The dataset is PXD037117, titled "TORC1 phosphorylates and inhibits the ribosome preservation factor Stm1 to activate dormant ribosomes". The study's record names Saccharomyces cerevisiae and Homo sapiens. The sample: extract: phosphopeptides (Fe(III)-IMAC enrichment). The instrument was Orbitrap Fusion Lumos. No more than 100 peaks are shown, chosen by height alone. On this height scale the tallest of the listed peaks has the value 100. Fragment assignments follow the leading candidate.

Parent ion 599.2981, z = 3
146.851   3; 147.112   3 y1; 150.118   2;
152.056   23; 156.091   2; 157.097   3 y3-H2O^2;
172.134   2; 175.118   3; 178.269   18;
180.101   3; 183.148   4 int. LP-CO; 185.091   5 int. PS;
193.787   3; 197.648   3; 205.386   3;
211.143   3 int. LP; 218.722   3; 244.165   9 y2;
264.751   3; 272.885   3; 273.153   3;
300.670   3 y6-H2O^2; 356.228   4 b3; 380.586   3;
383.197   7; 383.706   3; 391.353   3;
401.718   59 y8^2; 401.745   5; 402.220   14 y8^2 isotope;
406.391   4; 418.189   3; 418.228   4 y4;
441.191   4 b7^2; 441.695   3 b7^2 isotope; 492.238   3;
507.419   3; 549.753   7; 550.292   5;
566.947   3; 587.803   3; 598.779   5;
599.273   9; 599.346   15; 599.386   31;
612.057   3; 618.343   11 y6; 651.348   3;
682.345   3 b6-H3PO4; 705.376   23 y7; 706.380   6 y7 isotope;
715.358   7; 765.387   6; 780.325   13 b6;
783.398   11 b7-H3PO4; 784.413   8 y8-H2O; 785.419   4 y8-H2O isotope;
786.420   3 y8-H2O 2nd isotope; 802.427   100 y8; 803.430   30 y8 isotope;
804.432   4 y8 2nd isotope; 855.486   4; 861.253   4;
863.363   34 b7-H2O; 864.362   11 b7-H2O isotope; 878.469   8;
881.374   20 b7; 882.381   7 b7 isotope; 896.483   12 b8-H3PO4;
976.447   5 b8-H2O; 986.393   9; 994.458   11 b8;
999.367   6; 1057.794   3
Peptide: KINT[+79.9663]NETLPSSLSSPK
Reliability: very strong
PTMs: phosphorylation on T4 | Formula: C73H127N20O30P | Precursor error: -2.2 ppm | Cleavages seen: 9 of 15